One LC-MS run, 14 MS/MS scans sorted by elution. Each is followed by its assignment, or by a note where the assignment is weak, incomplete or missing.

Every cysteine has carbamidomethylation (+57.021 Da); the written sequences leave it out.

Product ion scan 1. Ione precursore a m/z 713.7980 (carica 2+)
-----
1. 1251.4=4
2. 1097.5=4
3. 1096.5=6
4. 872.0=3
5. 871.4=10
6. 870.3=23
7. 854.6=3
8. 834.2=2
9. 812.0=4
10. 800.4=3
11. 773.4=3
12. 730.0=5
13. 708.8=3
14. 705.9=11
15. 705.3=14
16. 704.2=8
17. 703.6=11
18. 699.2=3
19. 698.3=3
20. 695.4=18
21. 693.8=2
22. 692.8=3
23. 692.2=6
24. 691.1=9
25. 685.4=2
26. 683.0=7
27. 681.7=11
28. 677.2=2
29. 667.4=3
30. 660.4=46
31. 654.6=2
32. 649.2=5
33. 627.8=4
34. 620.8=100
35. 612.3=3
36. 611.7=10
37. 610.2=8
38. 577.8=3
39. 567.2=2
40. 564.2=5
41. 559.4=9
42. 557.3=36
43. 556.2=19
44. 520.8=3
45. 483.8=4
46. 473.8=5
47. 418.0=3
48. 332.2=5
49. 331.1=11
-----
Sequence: not identified

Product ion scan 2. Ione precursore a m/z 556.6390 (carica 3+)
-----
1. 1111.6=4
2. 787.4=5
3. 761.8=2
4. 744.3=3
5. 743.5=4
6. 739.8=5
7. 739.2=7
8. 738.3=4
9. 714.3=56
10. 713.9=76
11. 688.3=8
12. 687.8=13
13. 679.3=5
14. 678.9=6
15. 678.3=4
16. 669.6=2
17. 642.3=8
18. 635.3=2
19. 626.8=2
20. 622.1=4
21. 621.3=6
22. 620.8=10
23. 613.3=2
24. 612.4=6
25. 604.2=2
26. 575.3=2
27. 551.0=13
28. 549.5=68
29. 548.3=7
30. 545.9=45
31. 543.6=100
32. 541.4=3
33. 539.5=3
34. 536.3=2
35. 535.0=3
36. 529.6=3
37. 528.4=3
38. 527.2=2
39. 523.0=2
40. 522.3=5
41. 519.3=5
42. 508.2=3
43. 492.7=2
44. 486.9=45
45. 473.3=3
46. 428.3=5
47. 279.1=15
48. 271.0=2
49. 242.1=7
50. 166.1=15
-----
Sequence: LKADEAPTLGDPERR (likely, 70%)
Ion assignments: 713.9 -> y13++, 279.1 -> b5++ or y4++, 166.1 -> y2++, 551.0 -> precursor-H2O+++, 620.8 -> y11++, 242.1 -> b2, 428.3 -> b4, 678.3 -> y12++

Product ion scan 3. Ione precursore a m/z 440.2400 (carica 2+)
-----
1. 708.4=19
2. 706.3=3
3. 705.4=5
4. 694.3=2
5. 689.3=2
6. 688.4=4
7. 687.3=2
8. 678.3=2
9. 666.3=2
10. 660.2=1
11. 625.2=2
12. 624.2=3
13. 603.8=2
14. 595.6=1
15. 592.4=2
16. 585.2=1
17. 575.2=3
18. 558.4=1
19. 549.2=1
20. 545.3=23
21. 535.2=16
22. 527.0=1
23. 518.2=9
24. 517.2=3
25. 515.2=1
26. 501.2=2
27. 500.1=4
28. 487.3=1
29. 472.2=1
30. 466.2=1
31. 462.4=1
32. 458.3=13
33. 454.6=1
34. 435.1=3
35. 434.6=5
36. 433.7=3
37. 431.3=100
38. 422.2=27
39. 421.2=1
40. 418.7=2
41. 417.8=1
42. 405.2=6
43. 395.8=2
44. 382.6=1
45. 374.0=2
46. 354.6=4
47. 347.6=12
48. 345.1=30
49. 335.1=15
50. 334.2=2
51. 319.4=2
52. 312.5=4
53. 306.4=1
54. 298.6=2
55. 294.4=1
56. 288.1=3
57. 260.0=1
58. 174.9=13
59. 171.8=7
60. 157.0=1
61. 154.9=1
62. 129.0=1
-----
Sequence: GNYSLGIR (probable, 90%)
Ion assignments: 431.3 -> precursor-H2O++, 345.1 -> y3, 422.2 -> b4, 545.3 -> y5, 708.4 -> y6, 535.2 -> b5, 335.1 -> b3, 458.3 -> y4, 174.9 -> y1, 518.2 -> b5-NH3, 171.8 -> b2, 405.2 -> b4-NH3, 705.4 -> b7, 354.6 -> y6++, 688.4 -> b7-NH3, 517.2 -> b5-H2O, 288.1 -> y2, 575.2 -> b6-NH3, 706.3 -> b7 M+1, 687.3 -> b7-H2O, 592.4 -> b6, 689.3 -> b7-NH3 M+1

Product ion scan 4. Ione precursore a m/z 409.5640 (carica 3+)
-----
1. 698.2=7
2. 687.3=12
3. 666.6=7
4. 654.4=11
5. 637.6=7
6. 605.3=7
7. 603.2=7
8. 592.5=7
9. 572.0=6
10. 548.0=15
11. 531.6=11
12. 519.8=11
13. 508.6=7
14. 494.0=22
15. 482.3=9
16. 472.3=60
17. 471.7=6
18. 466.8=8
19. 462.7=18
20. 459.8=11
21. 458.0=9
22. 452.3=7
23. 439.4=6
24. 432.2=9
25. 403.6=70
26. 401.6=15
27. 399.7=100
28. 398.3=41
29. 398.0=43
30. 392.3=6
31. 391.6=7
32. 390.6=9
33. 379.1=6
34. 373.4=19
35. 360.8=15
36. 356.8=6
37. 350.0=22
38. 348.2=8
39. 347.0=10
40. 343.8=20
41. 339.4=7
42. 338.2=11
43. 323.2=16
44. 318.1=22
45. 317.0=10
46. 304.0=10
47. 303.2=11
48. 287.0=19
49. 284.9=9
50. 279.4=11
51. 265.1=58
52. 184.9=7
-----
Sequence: no reliable match

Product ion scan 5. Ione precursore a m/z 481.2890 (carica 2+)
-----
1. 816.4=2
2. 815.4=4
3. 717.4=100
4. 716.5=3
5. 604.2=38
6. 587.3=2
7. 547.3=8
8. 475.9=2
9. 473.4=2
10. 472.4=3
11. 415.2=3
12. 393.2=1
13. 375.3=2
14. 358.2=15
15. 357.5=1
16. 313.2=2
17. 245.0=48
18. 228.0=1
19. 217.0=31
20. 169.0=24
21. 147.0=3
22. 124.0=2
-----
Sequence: TVTIATLDK (likely, 65%)
Ion assignments: 245.0 -> y2-NH3, 358.2 -> y3-NH3, 547.3 -> y5, 815.4 -> b8, 415.2 -> b4, 472.4 -> precursor-H2O++, 147.0 -> y1, 816.4 -> b8 M+1, 375.3 -> y3, 587.3 -> b6

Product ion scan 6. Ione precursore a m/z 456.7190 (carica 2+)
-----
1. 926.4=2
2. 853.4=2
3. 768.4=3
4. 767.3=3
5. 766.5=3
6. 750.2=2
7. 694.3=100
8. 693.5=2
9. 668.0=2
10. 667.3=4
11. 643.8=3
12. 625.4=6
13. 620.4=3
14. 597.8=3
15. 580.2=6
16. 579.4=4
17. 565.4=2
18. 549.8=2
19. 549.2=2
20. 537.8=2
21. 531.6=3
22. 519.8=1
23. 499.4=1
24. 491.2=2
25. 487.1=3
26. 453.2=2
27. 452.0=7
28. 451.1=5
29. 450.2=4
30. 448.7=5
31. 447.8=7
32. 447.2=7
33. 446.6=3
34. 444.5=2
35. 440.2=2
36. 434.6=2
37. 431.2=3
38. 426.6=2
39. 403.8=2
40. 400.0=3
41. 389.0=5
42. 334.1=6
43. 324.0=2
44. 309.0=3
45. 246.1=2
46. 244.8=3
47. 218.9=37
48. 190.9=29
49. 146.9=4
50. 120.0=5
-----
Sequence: AFDEGFVK (likely, 70%)
Ion assignments: 694.3 -> y6, 218.9 -> b2, 190.9 -> a2, 447.8 -> precursor-H2O++, 334.1 -> b3, 120.0 -> imm F, 450.2 -> y4, 146.9 -> y1, 579.4 -> y5, 667.3 -> b6, 766.5 -> b7, 246.1 -> y2

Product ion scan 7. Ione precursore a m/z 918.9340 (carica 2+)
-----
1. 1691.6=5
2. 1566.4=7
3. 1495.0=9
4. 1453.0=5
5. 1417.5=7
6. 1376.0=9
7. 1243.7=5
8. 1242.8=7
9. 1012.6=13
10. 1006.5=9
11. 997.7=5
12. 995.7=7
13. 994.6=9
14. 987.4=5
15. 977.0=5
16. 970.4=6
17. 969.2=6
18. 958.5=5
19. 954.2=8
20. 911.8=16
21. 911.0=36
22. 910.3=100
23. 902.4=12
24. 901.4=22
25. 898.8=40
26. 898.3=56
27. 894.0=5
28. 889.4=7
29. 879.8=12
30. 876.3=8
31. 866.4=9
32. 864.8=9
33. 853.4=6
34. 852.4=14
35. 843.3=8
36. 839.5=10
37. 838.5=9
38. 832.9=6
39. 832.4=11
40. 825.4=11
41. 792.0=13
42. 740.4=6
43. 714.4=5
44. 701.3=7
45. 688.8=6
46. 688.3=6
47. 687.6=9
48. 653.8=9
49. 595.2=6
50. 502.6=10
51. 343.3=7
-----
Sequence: AIAGALCGEGVGWHDAPR (unlikely, 25%)
Ion assignments: 910.3 -> precursor-H2O++, 832.4 -> b17++, 825.4 -> b9-H2O, 994.6 -> y9, 838.5 -> y7, 843.3 -> b9, 995.7 -> y9 M+1, 1242.8 -> b13, 343.3 -> y3, 595.2 -> y5, 714.4 -> b8, 1243.7 -> b13 M+1

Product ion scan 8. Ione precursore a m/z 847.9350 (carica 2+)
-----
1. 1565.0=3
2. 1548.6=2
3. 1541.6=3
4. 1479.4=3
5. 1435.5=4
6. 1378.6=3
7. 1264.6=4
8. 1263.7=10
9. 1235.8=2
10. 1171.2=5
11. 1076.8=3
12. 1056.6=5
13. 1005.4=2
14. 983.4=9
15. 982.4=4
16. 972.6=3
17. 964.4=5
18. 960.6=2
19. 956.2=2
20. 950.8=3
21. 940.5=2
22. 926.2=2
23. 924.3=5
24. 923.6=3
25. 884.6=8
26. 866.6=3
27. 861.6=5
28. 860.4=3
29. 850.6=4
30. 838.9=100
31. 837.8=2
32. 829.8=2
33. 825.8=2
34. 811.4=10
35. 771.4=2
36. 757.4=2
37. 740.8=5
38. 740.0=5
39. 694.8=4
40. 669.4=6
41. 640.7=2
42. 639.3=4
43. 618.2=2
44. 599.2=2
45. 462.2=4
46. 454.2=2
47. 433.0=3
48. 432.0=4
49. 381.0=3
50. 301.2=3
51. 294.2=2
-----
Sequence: ETPAVDAAEVIHSDIK (likely, 75%)
Ion assignments: 838.9 -> precursor-H2O++, 811.4 -> y7, 983.4 -> b10, 462.2 -> y4, 381.0 -> b4-H2O, 599.2 -> y5, 1548.6 -> b15, 940.5 -> y8

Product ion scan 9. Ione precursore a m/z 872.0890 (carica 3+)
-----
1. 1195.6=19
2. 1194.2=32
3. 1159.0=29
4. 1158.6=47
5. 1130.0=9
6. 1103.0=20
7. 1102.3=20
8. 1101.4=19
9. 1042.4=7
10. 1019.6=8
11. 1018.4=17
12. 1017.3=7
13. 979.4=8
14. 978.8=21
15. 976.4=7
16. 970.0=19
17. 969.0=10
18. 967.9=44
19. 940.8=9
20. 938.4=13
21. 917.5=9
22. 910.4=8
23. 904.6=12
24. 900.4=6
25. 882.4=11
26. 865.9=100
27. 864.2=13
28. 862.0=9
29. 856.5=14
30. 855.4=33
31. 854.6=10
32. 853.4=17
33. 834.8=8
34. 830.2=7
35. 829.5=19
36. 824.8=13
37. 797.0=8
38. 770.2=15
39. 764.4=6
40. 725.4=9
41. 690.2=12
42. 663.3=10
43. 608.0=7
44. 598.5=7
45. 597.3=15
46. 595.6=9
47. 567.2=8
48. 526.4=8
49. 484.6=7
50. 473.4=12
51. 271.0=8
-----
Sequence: INAGGPAVTAGGVDWDGDRYYSGSTK (probable, 90%)
Ion assignments: 865.9 -> precursor-H2O+++, 1158.6 -> y23++, 967.9 -> y18++, 1194.2 -> y24++, 1103.0 -> b22-H2O++, 1101.4 -> y21++, 853.4 -> y15++, 770.2 -> b17++, 938.4 -> a12, 824.8 -> y14++, 663.3 -> b8-NH3, 1130.0 -> y22++, 917.5 -> y17++, 567.2 -> y10++, 271.0 -> a3, 764.4 -> b9-NH3

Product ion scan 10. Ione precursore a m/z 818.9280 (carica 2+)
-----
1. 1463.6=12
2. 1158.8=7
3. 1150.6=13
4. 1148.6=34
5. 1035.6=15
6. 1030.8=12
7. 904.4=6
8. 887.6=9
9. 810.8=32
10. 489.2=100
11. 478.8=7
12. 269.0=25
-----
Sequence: GCFNQLSDILSVQR (probable, 90%)
Ion assignments: 489.2 -> y4, 1148.6 -> b10, 810.8 -> precursor-NH3++, 1035.6 -> b9, 1030.8 -> y9, 1158.8 -> y10, 904.4 -> b8-H2O

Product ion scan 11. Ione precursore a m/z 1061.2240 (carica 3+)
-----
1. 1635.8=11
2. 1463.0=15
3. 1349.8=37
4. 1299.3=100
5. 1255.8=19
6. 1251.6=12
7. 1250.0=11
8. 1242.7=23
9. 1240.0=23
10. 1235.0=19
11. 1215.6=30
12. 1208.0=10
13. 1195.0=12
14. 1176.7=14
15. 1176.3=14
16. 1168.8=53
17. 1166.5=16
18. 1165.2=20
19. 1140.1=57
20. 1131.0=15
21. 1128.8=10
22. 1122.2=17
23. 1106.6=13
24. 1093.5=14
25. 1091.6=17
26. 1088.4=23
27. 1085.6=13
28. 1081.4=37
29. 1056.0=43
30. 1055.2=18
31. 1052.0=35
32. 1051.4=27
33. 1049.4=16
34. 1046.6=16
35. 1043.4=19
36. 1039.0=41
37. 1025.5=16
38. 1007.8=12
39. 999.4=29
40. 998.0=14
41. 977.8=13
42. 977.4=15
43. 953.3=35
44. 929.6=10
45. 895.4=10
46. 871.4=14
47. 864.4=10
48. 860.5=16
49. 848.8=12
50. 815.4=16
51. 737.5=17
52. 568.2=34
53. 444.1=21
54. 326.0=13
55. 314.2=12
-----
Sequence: NAAGGLTPAGELAEPLVVRPTSETIIGDSFAK (probable, 90%)
Ion assignments: 1299.3 -> y25++, 1349.8 -> y26++ or b15, 1052.0 -> b22++, 568.2 -> b7-NH3 or y16-H2O+++, 1215.6 -> y23++, 1055.2 -> precursor-H2O+++, 737.5 -> y7, 1122.2 -> y21++, 860.5 -> y16++, 1166.5 -> b24++, 1106.6 -> b13-NH3, 1251.6 -> y12-NH3, 314.2 -> b4

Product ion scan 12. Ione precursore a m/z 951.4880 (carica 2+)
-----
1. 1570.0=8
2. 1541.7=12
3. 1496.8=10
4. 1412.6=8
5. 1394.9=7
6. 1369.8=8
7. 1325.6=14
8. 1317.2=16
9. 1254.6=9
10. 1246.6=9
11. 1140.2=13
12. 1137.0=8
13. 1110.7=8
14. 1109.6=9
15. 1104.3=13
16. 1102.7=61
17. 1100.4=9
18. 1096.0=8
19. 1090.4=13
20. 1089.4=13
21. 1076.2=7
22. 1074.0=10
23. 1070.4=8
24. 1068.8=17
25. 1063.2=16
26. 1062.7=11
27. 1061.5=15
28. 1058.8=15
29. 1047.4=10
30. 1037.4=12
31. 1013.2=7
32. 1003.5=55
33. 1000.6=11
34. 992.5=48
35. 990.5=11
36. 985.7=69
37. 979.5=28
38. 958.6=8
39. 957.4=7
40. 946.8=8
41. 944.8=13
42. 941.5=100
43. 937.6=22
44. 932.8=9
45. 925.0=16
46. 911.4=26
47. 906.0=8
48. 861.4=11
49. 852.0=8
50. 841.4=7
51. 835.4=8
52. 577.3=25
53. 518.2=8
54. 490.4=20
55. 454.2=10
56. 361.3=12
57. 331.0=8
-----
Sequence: GTPEDIEVLEELSETIK (possible, 45%)
Ion assignments: 577.3 -> y5, 490.4 -> y4, 1061.5 -> y9, 1325.6 -> b12, 361.3 -> y3, 1541.7 -> b14, 1062.7 -> y9 M+1, 1412.6 -> b13, 1394.9 -> b13-H2O, 841.4 -> b8

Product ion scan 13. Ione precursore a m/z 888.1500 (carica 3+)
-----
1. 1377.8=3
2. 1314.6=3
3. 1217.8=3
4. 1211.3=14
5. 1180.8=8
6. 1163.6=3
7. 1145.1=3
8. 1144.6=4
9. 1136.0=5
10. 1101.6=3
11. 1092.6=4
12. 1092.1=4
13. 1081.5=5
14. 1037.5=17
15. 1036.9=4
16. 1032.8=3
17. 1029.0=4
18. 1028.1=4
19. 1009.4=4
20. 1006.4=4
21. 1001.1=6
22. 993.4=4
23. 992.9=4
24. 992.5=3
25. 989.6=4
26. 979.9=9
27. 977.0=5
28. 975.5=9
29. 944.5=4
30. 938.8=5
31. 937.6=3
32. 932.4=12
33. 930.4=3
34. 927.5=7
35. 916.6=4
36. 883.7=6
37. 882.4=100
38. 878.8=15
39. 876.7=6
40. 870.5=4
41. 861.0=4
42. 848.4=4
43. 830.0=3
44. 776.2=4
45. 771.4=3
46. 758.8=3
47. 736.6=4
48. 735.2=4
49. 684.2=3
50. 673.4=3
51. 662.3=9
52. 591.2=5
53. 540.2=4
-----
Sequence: QIFISGGFAEALPDKVTILAESAER (probable, 90%)
Ion assignments: 882.4 -> precursor-H2O+++, 1037.5 -> y20++, 1211.3 -> y23++, 662.3 -> y6, 591.2 -> y5, 870.5 -> y8-H2O, 944.5 -> b18++, 1144.6 -> b22++, 989.6 -> y9, 771.4 -> y14++

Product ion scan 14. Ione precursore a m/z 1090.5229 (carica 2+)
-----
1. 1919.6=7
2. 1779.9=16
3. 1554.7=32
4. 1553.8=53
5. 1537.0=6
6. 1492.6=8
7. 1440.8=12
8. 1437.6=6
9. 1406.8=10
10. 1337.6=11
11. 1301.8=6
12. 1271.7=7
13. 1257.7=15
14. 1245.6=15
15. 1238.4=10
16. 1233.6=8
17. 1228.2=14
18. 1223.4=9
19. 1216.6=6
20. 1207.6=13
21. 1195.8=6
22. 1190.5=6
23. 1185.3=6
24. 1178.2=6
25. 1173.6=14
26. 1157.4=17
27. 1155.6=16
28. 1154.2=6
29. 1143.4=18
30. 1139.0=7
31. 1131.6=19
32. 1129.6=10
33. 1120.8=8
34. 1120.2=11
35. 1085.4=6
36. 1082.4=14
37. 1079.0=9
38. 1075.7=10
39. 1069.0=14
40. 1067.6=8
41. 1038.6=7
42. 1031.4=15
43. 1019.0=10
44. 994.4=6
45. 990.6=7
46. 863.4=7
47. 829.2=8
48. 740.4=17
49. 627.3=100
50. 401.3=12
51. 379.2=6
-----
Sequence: CIFELLDAIDSYIPEPER (probable, 85%)
Ion assignments: 627.3 -> y5, 1553.8 -> b13, 1554.7 -> b13 M+1, 740.4 -> y6, 1779.9 -> b15, 1173.6 -> b10-NH3, 1440.8 -> b12, 401.3 -> y3, 1075.7 -> b9, 1271.7 -> y11-H2O, 863.4 -> a7, 990.6 -> y8

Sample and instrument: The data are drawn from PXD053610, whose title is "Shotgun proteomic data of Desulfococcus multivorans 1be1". This sample is of Desulfococcus multivorans DSM 2059 origin. Recorded for this sample: strain: 1be1 (DSM 2059); material: cells; extract: whole-cell lysate, tryptic digest (soluble proteins, shotgun). Proteolysis was carried out with trypsin. The mass spectrometer used for acquisition was Bruker Daltonics amaZon series. Low-resolution MS/MS; allow 0.5 m/z on fragment masses.